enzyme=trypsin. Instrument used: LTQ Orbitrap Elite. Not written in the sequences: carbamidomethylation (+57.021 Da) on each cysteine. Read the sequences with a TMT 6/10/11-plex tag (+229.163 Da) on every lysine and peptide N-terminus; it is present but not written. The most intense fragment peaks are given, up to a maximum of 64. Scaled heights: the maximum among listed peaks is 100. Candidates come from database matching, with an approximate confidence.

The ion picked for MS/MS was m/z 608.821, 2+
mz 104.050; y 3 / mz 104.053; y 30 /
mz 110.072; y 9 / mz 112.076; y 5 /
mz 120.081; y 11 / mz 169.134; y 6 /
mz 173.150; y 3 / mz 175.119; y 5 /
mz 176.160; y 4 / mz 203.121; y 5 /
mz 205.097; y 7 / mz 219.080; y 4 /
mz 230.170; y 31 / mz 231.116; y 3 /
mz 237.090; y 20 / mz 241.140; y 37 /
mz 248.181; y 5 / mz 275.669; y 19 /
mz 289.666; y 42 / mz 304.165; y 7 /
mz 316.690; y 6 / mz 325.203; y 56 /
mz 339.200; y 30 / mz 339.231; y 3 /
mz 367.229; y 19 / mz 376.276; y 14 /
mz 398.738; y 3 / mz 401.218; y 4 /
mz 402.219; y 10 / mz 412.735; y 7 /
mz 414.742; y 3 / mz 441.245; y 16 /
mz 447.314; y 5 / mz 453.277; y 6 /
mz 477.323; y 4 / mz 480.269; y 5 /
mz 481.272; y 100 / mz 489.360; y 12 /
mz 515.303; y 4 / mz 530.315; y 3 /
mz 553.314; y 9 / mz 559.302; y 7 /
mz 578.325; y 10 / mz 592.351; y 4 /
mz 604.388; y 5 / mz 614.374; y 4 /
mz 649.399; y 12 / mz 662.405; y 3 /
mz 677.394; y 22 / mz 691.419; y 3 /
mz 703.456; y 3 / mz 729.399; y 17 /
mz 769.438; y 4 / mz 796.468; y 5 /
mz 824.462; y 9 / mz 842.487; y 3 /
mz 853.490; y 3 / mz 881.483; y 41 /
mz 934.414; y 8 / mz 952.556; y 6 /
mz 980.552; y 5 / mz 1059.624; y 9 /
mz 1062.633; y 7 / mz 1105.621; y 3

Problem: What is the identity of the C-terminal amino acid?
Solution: Serine, written S.

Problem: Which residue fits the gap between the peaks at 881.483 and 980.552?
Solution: Difference 99.069, in line with valine (V) (residue mass 99.068).

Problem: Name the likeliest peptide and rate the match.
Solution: HNPVFGVMS
ID confidence: 0.99

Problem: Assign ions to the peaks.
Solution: y2 (237.090), b1 (367.229), b2 (481.272), b3 (578.325), b4 (677.394), b4 2+ (339.200), b5 (824.462), b5 2+ (412.735), b6 (881.483), b6 2+ (441.245), b7 (980.552), y2-H2O (219.080), a1 (339.231), a2 (453.277), a4 (649.399), a5 (796.468), a6 (853.490), a7 (952.556), internal VM-CO (203.121), internal FG (205.097), internal VM (231.116), internal VFG (304.165), internal PVFG (401.218), imm. M (104.053), imm. H (110.072), imm. F (120.081), tag ion (230.170)

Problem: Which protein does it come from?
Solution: Actin-related protein 3 (Actr3, Q4V7C7), residues 410 to 418; the same sequence is also encoded elsewhere (other genes: 2).

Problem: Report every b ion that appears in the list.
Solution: b1, b2, b3, b4, b5, b6 and b7.